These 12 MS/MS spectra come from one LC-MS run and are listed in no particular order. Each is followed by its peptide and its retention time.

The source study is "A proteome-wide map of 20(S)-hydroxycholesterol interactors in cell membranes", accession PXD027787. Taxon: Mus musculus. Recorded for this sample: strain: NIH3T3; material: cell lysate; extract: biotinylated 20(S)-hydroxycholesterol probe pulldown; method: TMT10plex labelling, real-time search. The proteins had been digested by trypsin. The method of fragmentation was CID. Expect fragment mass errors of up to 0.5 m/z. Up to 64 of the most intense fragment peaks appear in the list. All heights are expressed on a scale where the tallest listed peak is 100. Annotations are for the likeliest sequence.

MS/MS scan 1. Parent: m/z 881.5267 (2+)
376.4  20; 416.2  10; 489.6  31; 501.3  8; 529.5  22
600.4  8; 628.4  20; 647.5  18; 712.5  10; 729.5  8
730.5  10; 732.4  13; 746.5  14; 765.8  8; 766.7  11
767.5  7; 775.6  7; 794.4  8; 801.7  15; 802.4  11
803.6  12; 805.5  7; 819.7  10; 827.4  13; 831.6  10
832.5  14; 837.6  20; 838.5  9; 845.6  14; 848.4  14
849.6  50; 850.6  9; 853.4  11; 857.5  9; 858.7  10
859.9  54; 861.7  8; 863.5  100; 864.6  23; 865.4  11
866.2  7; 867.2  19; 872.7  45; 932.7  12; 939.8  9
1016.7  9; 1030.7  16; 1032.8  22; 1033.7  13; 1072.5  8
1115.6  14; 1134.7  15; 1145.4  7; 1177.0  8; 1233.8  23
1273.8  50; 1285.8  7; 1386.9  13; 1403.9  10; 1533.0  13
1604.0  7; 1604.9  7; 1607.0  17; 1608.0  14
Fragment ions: y1 at 376.4, y4 at 647.5, y5 at 746.5, y8 at 1032.8, b5 at 730.5, b6 at 801.7, b8 at 1016.7, b9 at 1115.6, b11 at 1285.8, b12 at 1386.9, y5-NH3 at 729.5, y6-NH3 at 857.5, b4-NH3 at 600.4, b5-H2O at 712.5, precursor-H2O²⁺ at 872.7, y8 13C at 1033.7
Possible identities: {"[TMT6plex]-TAQSIASQVGITK[TMT6plex]": "99%"}
RT: 120.9 min

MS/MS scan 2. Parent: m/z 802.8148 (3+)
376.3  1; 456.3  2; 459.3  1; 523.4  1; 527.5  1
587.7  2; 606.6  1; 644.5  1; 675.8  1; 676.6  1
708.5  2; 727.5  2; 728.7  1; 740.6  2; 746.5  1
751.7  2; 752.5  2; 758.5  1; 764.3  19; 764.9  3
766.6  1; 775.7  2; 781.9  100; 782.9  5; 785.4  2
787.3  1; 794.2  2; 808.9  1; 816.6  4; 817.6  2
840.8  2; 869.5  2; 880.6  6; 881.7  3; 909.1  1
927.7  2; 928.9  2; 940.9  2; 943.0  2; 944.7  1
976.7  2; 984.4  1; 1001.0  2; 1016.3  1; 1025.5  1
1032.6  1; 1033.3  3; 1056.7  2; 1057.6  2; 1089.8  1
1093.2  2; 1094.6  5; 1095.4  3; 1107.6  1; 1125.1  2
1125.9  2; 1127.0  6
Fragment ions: y5 at 880.6, b10²⁺ at 764.3, b12²⁺ at 869.5, b13²⁺ at 943.0, y5 13C at 881.7
Possible identities: {"[TMT6plex]-LLAAEAEELK[TMT6plex]PLFM[Oxidation]K[TMT6plex]": "99%"}
RT: 183.6 min

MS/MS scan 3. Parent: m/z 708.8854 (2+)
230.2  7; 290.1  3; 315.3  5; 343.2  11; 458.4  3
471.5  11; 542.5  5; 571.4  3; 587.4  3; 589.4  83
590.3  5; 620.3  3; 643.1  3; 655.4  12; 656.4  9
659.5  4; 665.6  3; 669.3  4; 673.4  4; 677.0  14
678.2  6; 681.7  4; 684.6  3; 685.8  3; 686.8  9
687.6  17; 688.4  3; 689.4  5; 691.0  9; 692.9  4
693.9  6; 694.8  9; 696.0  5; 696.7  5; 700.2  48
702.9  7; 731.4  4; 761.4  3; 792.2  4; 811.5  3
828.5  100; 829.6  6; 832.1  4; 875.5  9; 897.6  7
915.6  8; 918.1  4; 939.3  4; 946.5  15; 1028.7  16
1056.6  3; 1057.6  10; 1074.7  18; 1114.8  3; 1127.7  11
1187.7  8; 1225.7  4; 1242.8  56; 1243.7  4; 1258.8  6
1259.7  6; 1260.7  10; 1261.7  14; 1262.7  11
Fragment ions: y2 at 290.1, y5 at 589.4, y7 at 761.4, y8 at 875.5, y9 at 946.5, y10 at 1074.7, b1 at 343.2, b2 at 471.5, b3 at 542.5, b6 at 828.5, b7 at 915.6, b8 at 1028.7, b9 at 1127.7, b10 at 1242.8, y5-H2O at 571.4, y10-H2O at 1056.6, y10-NH3 at 1057.6, b6-NH3 at 811.5, b7-H2O at 897.6, b10-NH3 at 1225.7, a1 at 315.3, precursor-H2O²⁺ at 700.2, y5 13C at 590.3, b6 13C at 829.6, b10 13C at 1243.7
Possible identities: {"[TMT6plex]-LQANGDSLVDR": "99%"}
RT: 93.4 min

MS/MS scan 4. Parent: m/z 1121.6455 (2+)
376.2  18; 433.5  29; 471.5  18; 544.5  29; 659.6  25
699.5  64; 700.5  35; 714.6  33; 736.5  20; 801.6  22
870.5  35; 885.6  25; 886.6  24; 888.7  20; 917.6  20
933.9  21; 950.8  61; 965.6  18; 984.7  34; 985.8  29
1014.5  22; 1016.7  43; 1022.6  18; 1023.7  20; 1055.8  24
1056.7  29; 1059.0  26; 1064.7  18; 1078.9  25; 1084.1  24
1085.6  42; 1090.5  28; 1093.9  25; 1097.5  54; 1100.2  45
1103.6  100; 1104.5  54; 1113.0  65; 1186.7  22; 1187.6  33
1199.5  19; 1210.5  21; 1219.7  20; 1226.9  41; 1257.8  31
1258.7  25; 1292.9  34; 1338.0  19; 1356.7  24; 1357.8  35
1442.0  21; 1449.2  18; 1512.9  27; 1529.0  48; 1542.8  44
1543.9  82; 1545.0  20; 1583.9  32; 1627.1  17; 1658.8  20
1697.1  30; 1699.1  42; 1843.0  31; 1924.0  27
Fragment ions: y2 at 433.5, y4 at 659.6, y7 at 950.8, y9 at 1226.9, y11 at 1442.0, y12 at 1529.0, y14 at 1699.1, b3 at 544.5, b5 at 714.6, b6 at 801.6, b7 at 888.7, b8 at 1016.7, b10 at 1292.9, b12 at 1512.9, b13 at 1583.9, b14 at 1697.1, y10-NH3 at 1338.0, precursor-H2O²⁺ at 1113.0
Possible identities: {"[TMT6plex]-NTVGLSSQLYGYALLGK[TMT6plex]": "99%"}
RT: 170.5 min

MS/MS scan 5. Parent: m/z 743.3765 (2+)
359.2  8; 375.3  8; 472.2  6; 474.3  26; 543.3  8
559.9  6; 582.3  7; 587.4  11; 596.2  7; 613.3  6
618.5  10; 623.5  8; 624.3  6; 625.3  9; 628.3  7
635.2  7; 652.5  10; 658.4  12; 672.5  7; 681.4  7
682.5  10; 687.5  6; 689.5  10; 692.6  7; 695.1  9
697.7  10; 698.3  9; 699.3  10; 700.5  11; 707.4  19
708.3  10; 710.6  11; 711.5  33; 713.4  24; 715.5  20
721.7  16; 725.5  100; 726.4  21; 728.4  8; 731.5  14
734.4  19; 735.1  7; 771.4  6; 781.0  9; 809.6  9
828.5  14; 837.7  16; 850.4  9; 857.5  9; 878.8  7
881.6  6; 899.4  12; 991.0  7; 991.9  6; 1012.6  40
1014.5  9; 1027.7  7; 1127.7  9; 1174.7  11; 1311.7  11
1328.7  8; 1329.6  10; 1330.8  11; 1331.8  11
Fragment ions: y3 at 472.2, y4 at 658.4, y5 at 771.4, y6 at 899.4, y7 at 1012.6, y8 at 1127.7, b1 at 359.2, b2 at 474.3, b3 at 587.4, b4 at 715.5, b5 at 828.5, b6 at 1014.5, b7 at 1174.7, b8 at 1311.7, y6-H2O at 881.6, b4-NH3 at 698.3, a4 at 687.5, precursor-H2O²⁺ at 734.4
Possible identities: {"[TMT6plex]-EDLQLWC[Carbamidomethyl]HR": "99%"}
RT: 108.7 min

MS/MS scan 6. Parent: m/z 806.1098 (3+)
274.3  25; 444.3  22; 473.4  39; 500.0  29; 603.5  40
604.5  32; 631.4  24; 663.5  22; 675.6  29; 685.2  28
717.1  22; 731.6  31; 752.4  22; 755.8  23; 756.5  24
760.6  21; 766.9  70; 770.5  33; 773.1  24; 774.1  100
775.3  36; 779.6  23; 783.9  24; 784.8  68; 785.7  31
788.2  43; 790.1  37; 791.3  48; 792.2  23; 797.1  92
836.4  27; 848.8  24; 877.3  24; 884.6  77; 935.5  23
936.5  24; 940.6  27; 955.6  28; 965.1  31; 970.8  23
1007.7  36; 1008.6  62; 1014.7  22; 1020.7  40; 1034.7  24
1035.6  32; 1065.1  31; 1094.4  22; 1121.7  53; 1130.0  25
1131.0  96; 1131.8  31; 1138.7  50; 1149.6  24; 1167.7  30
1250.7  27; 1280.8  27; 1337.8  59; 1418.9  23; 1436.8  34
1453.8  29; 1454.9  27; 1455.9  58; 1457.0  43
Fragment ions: y8 at 884.6, y9 at 955.6, y12 at 1250.7, y14 at 1418.9, y15²⁺ at 788.2, y18²⁺ at 940.6, y19²⁺ at 1020.7, b6²⁺ at 500.0, b11²⁺ at 731.6, b12²⁺ at 766.9, b16²⁺ at 965.1, b17²⁺ at 1014.7, b18²⁺ at 1065.1, b19²⁺ at 1121.7, b8-NH3 at 1149.6
Possible identities: {"[TMT6plex]-FC[Carbamidomethyl]GTFRPAPVVAPGNQVTLR": "99%"}
RT: 132.5 min

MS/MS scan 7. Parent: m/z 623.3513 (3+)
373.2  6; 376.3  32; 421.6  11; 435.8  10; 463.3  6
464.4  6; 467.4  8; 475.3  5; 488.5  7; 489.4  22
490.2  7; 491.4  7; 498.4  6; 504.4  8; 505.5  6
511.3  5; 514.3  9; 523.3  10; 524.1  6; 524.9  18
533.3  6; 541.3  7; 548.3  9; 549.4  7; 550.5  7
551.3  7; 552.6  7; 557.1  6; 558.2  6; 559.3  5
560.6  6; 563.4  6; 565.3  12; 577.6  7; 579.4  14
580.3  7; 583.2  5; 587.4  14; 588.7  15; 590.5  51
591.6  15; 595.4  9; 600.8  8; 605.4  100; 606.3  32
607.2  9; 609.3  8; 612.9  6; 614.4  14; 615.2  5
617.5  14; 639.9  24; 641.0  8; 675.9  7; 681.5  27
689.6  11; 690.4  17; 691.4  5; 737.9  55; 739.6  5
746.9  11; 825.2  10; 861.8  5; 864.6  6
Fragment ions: y1 at 376.3, y2 at 489.4, y3 at 590.5, y4 at 689.6, b3 at 609.3, b6²⁺ at 524.9, b8²⁺ at 639.9, b9²⁺ at 690.4, b9-H2O²⁺ at 681.5, b10-H2O²⁺ at 737.9, precursor-H2O³⁺ at 617.5, y2 13C at 490.2, y3 13C at 591.6
Possible identities: {"[TMT6plex]-EHLYFEMVTIK[TMT6plex]": "99%"}
RT: 149.1 min

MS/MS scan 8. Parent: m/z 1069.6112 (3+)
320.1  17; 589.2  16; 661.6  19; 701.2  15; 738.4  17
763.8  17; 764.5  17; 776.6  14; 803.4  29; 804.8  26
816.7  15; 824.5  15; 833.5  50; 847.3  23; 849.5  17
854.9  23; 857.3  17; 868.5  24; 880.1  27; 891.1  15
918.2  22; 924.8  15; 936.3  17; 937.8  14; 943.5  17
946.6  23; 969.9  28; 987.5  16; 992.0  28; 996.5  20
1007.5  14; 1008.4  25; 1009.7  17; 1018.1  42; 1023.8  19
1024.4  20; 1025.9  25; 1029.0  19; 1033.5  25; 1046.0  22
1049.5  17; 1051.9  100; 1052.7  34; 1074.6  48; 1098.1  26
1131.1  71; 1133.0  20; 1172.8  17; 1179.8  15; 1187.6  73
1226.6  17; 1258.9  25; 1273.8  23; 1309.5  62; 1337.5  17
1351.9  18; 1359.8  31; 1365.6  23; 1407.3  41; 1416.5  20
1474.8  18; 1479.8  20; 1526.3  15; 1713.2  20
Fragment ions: y4 at 661.6, y5 at 776.6, y6 at 833.5, y7 at 946.6, y9 at 1172.8, y13²⁺ at 857.3, y15²⁺ at 936.3, b12²⁺ at 880.1, b14²⁺ at 1018.1, b15²⁺ at 1074.6, b16²⁺ at 1131.1, b17²⁺ at 1187.6, b19²⁺ at 1273.8, b20²⁺ at 1309.5, b21²⁺ at 1359.8, b22²⁺ at 1416.5, b22-H2O²⁺ at 1407.3
Possible identities: {"[TMT6plex]-K[TMT6plex]IEFDSASGTYTLYLIIGDATLK[TMT6plex]": "99%"}
RT: 203.4 min

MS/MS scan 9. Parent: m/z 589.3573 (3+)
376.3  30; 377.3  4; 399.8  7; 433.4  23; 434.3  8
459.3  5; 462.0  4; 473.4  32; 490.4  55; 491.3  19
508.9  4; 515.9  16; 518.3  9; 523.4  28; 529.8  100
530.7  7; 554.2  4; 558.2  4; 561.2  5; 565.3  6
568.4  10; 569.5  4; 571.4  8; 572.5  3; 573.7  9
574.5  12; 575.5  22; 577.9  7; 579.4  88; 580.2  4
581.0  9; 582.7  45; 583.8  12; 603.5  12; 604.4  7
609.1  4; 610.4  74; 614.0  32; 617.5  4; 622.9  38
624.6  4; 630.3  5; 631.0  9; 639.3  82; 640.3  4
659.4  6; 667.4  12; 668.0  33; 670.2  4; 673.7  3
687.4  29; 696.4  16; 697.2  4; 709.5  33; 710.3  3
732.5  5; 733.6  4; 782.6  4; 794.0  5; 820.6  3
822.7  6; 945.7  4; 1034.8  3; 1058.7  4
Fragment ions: y1 at 376.3, y2 at 490.4, y3 at 603.5, y4 at 732.5, b7 at 1034.8, b7²⁺ at 518.3, b8²⁺ at 582.7, b9²⁺ at 639.3, b10²⁺ at 696.4, b8-H2O²⁺ or b8-NH3²⁺ at 573.7, y1 13C at 377.3, y2 13C at 491.3
Possible identities: {"[TMT6plex]-AELIHQIEINK[TMT6plex]": "90%"}
RT: 129.0 min

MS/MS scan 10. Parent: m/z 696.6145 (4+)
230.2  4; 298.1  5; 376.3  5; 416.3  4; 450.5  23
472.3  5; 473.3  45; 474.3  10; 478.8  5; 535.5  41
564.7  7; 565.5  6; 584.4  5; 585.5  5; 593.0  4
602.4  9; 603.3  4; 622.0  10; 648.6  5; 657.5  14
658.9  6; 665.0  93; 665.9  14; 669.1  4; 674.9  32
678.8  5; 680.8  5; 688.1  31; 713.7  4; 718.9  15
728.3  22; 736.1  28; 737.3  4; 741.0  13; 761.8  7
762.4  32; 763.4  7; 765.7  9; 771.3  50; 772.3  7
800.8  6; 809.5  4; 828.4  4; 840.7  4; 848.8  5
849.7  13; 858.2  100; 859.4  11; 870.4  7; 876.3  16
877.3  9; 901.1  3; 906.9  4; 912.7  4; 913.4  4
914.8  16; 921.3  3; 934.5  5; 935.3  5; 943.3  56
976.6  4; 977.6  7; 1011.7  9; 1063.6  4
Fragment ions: y1 at 376.3, y2 at 473.3, y3 at 602.4, y4 at 762.4, y5²⁺ at 450.5, y7²⁺ at 535.5, y9²⁺ at 657.5, y12²⁺ at 828.4, b7²⁺ at 622.0, b9²⁺ at 736.1, b11²⁺ at 858.2, b12²⁺ at 914.8, b13²⁺ at 943.3, b14²⁺ at 1011.7, b14³⁺ at 674.9, b15³⁺ at 728.3, y3-H2O at 584.4, y11²⁺ or b16³⁺ at 771.3, y2 13C at 474.3, y3 13C at 603.3, y4 13C at 763.4
Possible identities: {"[TMT6plex]-QK[TMT6plex]NNGQNLDEDLGHC[Carbamidomethyl]EPK[TMT6plex]": "99%"}
RT: 86.3 min

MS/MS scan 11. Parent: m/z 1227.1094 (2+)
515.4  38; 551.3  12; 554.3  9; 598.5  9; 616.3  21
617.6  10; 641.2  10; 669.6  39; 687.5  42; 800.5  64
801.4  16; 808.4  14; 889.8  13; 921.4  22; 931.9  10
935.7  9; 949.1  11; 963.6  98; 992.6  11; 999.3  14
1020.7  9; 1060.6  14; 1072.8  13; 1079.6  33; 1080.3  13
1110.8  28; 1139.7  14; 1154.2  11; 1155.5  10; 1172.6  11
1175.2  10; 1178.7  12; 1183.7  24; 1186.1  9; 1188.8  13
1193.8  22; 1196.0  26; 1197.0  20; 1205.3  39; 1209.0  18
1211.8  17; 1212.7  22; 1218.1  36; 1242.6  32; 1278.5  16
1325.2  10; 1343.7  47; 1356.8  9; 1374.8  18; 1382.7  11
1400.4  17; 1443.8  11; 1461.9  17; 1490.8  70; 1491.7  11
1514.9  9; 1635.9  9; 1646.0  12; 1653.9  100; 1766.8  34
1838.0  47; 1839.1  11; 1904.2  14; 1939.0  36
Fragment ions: y6 at 808.4, y7 at 921.4, y8 at 992.6, y9 at 1079.6, y10 at 1242.6, y11 at 1343.7, y12 at 1490.8, y13 at 1653.9, y14 at 1766.8, y15 at 1838.0, y16 at 1939.0, y17²⁺ at 1020.7, b3 at 515.4, b4 at 616.3, b5 at 687.5, b6 at 800.5, b7 at 963.6, b8 at 1110.8, b9 at 1211.8, b10 at 1374.8, b11 at 1461.9, b13 at 1646.0, b15 at 1904.2, y13-H2O at 1635.9, b4-H2O at 598.5, b5-H2O at 669.6, b9-H2O at 1193.8, b10-H2O at 1356.8, b11-H2O at 1443.8, b12-H2O at 1514.9, a7 at 935.7, precursor-H2O²⁺ at 1218.1, b6 13C at 801.4, y12 13C at 1491.7, y15 13C at 1839.1
Possible identities: {"[TMT6plex]-LATTALYFTYSALEEEMDR": "99%"}
RT: 211.9 min

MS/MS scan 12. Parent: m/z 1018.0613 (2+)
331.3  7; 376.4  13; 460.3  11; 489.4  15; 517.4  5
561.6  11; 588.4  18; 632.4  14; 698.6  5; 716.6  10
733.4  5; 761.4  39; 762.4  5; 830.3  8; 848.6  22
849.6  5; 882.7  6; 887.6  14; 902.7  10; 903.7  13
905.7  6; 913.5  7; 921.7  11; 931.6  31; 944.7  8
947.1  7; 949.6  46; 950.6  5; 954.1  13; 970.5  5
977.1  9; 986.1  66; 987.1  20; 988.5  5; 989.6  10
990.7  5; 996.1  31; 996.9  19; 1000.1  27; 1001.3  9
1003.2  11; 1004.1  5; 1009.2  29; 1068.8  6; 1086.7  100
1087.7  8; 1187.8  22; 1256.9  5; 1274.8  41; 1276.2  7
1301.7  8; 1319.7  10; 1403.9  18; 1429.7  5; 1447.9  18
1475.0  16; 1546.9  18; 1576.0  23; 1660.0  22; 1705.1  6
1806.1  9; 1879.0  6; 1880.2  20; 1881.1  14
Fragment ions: y1 at 376.4, y2 at 489.4, y3 at 588.4, y4 at 716.6, y5 at 902.7, y6 at 989.6, y7 at 1086.7, y8 at 1187.8, y9 at 1274.8, y10 at 1403.9, y11 at 1475.0, y12 at 1576.0, y13 at 1705.1, b1 at 331.3, b2 at 460.3, b3 at 561.6, b4 at 632.4, b5 at 761.4, b6 at 848.6, b7 at 949.6, b10 at 1319.7, b11 at 1447.9, b12 at 1546.9, b13 at 1660.0, y4-H2O at 698.6, y7-H2O at 1068.8, y9-H2O at 1256.9, b7-H2O at 931.6, b10-H2O at 1301.7, b11-H2O at 1429.7, a5 at 733.4, precursor-H2O²⁺ at 1009.2, b5 13C at 762.4, b6 13C at 849.6, b7 13C at 950.6, y6 13C at 990.7, y7 13C at 1087.7
Possible identities: {"[TMT6plex]-TETAESTPSWQVLK[TMT6plex]": "99%"}
RT: 130.8 min